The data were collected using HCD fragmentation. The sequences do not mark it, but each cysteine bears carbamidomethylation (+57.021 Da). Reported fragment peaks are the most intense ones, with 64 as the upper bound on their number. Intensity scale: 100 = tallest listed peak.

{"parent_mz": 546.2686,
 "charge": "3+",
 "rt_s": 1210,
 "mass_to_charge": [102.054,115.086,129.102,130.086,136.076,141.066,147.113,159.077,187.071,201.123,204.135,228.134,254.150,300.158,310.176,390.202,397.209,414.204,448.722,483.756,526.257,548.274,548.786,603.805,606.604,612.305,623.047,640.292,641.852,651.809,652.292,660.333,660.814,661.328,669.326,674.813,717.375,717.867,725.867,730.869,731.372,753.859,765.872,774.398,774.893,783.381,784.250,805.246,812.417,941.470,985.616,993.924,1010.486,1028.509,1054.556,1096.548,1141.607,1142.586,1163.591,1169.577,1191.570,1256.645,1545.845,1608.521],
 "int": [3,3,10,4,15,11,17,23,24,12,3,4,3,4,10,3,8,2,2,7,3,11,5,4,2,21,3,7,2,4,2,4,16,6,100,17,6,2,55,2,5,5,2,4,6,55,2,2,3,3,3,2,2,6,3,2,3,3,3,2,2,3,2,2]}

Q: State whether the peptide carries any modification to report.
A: No modifications to list.

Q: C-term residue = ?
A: It is lysine (K).

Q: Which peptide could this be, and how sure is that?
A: ADINQERGINESYK
Chance of being right: 99%

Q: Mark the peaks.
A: imm(E) 102.054, y1-18 129.102, y1-17 130.086, imm(Y) 136.076, y1 147.113, a2 159.077, b2 187.071, int. IN 228.134, b3 300.158, y2 310.176, y3 397.209, y8^2 483.756, y4 526.257, y9^2 548.274, y10^2 612.305, y5 640.292, y11-17^2 660.814, y11^2 669.326, y12^2 725.867, y13^2 783.381

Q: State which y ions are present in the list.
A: y1, y2, y3, y4, y5, y8, y9, y10, y11, y12 and y13.

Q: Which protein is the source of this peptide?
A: Palmitoyl-protein thioesterase 1 (PPT1, P50897), residues 203 to 216.

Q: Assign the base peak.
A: Peak m/z 669.326 -> y11^2: the last 11 residues (NQERGINESYK), charge 2+.